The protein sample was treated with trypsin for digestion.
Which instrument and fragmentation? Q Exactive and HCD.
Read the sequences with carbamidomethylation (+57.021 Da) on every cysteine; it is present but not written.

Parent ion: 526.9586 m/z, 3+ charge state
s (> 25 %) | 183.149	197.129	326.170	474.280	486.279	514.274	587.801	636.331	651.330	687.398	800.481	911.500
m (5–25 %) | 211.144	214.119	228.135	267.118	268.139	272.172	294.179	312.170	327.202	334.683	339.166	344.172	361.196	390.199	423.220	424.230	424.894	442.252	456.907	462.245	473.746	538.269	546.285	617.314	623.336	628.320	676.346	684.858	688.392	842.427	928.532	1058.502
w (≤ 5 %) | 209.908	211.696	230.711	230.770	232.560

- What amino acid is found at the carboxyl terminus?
  It is arginine (R).

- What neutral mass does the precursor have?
  Applying (m/z − 1.00728) × 3 yields 1577.854 Da.

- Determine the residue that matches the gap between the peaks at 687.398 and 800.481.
  For a gap of 113.083, the match is leucine or isoleucine (L/I), with residue mass 113.084.

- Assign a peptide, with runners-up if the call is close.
  1. RQGTAHQLNVIWR (99%)

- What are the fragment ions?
  214.119 is NV internal, 228.135 is LN internal, 268.139 is b2-NH3, 326.170 is b6²⁺, 327.202 is LNV internal, 344.172 is y2-NH3, 361.196 is y2, 390.199 is b7²⁺, 474.280 is y3, 486.279 is a5, 514.274 is b5, 623.336 is a6, 651.330 is b6, 687.398 is y5, 800.481 is y6, 911.500 is y7-NH3, 928.532 is y7

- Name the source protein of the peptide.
  CCDC81 HU domain-containing protein (LMXM_36_5110, E9ATU5), residues 36 to 48.

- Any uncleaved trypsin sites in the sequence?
  The chain stayed uncut after R1, which makes 1.

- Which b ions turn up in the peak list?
  b5, b6 and b7.

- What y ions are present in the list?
  y2, y3, y5, y6 and y7.